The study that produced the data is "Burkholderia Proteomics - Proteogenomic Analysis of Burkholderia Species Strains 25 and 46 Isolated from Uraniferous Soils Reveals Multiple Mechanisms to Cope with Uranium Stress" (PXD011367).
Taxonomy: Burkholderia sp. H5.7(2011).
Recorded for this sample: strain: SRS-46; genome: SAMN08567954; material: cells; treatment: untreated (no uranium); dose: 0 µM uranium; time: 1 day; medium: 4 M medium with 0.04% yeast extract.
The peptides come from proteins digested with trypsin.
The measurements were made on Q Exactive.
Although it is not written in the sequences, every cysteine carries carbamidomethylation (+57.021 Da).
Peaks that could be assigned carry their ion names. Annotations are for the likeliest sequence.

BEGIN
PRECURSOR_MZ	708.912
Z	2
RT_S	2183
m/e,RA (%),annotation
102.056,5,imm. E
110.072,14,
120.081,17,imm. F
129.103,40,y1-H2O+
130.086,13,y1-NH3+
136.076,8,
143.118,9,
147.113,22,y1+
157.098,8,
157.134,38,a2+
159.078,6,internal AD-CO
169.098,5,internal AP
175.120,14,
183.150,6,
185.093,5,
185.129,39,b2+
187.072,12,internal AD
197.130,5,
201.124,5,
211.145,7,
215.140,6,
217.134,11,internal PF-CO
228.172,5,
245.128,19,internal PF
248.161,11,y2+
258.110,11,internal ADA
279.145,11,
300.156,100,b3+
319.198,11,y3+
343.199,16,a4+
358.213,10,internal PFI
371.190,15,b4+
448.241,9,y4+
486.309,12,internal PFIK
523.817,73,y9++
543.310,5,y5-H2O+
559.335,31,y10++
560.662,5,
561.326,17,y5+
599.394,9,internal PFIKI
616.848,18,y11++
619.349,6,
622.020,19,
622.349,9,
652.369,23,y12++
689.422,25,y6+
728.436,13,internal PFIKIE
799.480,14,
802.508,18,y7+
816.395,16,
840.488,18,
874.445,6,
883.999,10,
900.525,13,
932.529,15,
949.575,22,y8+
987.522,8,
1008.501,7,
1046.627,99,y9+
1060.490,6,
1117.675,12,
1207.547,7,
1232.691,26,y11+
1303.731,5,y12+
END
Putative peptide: LADAPFIKIEATK, high, 99%
Elemental formula: C66H109N15O19
Monoisotopic mass: 1415.8024 Da
Bond coverage: 12 of 12
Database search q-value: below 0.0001
Precursor neutral mass: 1415.809 Da